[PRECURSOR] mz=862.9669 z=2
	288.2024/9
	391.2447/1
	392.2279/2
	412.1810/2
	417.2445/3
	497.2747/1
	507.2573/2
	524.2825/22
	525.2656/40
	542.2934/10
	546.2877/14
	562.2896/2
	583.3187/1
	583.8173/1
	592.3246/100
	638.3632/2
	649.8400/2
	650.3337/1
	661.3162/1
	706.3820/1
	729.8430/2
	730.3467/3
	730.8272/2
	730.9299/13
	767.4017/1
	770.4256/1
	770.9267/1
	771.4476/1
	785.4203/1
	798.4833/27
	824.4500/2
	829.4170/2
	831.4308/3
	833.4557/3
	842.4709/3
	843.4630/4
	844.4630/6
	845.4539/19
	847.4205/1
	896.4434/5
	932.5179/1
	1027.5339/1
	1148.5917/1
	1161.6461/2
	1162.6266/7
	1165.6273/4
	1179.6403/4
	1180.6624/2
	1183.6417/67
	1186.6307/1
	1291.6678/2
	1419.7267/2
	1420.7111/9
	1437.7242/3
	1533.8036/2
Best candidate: QGKLDPVIGRDEEIR (prob. 0.99)
Mods: none
Precursor mass error: -1.4 ppm
Backbone bonds with an ion: 8 of 14
Precursor neutral mass: 1723.919 Da
Order not shown by the fragments: Q1-G2, P6-R10, I14-R15
Labelled peaks: 592.3246 y10²⁺, 1183.6417 y10, 525.2656 b5-NH3, 524.2825 b5-H2O, 546.2877 y4, 542.2934 b5, 288.2024 y2, 1420.7111 b13-NH3, 1162.6266 b11-NH3, 1165.6273 y10-H2O, 1179.6403 b11, 1437.7242 b13, 417.2445 y3, 638.3632 internal PVIGRD, 1419.7267 b13-H2O, 649.8400 y11²⁺, 1161.6461 b11-H2O, 1291.6678 b12-NH3, 1533.8036 b14-NH3, 661.3162 y5, 583.8173 y10-NH3²⁺, 770.9267 y13²⁺ iso1, 767.4017 b14-NH3²⁺, 706.3820 y12²⁺, 583.3187 y10-H2O²⁺, 770.4256 y13²⁺

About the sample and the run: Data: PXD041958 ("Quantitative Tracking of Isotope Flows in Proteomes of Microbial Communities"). Recorded for this sample: organism: acid mine drainage microbial community; material: biofilm; time: time point 0; setting: laboratory bioreactor, 40 °C, aerobic. Protease used: trypsin. Fragmentation: CID; instrument: LTQ Orbitrap Velos.